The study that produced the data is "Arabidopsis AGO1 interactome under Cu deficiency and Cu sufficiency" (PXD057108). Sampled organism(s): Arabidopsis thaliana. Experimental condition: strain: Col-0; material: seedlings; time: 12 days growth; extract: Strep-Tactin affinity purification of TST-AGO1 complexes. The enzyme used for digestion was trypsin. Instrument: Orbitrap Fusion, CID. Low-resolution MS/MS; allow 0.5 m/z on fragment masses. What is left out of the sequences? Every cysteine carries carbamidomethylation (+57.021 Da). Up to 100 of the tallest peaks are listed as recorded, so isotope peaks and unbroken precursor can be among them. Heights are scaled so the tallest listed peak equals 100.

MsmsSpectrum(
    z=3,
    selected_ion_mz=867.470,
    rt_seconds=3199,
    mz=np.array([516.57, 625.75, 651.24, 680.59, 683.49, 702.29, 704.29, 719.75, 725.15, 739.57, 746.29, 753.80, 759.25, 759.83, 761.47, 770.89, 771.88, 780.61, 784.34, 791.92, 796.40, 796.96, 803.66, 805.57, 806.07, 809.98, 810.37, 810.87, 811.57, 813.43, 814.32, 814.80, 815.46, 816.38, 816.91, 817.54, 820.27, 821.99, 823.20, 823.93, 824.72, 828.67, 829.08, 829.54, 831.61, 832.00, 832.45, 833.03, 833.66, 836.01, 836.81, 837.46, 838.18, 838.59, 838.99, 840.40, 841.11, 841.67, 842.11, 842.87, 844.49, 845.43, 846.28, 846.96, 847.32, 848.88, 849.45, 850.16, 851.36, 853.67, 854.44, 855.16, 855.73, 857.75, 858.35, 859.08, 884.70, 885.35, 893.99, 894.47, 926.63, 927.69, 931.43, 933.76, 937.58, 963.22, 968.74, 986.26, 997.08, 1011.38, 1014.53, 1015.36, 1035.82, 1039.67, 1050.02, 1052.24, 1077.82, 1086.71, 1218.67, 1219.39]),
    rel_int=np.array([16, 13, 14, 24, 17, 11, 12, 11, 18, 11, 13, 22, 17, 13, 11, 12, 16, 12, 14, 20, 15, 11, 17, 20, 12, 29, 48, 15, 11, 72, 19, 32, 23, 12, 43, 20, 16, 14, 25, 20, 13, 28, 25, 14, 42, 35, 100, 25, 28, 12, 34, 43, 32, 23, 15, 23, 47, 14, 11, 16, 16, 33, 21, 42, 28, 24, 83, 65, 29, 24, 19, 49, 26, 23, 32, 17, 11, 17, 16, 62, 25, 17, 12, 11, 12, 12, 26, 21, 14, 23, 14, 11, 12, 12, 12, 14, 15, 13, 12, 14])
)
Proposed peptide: RPSAN[Deamidated]GTGILPSPTGPGILPSPAQGTR
Confidence in the match: 15%
Not ruled out: RPSAN[Deamidated]GTGLLPSPTGPGILPSPAQGTR [15%]; RPSANGTGILPSPTGPGILPSPAQGTR selected as M+1 [10%]
Neutral mass: 2599.388 Da
Peak annotations for the leading candidate: [(725.15, "y15++"), (813.43, "y8"), (814.32, "y8 13C"), (816.91, "y17++"), (838.18, "b18++"), (894.47, "b19++"), (926.63, "y9"), (927.69, "y9 13C"), (968.74, "b10"), (1039.67, "y10")]